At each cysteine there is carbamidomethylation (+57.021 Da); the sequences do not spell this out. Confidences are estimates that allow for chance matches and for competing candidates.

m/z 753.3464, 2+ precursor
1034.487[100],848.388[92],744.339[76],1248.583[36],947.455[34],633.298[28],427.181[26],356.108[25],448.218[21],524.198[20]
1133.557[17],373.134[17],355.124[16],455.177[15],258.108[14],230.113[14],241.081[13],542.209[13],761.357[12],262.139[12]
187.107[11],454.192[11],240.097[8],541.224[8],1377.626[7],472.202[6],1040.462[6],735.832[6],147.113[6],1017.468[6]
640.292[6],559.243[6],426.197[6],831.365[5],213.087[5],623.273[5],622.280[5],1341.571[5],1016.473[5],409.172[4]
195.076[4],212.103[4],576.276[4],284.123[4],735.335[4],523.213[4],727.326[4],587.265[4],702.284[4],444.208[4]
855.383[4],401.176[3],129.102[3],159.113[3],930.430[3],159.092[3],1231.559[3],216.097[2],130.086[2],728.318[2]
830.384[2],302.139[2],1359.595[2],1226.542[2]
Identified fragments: 129.10: y1-18, 130.09: y1-17, 147.11: y1, 159.09: imm W, 159.11: internal VS-28, 187.11: internal VS, 216.10: internal SQ, 230.11: a2, 240.10: b2-18, 241.08: b2-17, 258.11: b2, 262.14: y2, 355.12: b3-18, 356.11: b3-17, 373.13: b3, 401.18: internal SQGQ, 444.21: a4, 448.22: y3, 454.19: b4-18, 455.18: b4-17, 472.20: b4, 541.22: b5-18, 542.21: b5-17, 576.28: y4, 633.30: y5, 640.29: b6-18, 727.33: b7-18, 744.34: precursor-18^2+, 761.36: y6, 830.38: y7-18, 831.37: y7-17, 848.39: y7, 855.38: b8-18, 947.46: y8, 1016.47: y9-18, 1017.47: y9-17, 1034.49: y9, 1040.46: b10-18, 1133.56: y10, 1226.54: b11-18, 1231.56: y11-17, 1248.58: y11, 1341.57: b12-18, 1377.63: y12
Hits:
1) QEDVSVSQGQWDK (0.99)
Molecular formula: C63H96N18O25
Precursor error: -0.8 ppm
Explained intensity: 85%
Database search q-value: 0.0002
Residues the ladder does not order: none

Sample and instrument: Enzymatic digestion was performed using trypsin. Instrument: LTQ Orbitrap Elite; fragmentation: HCD.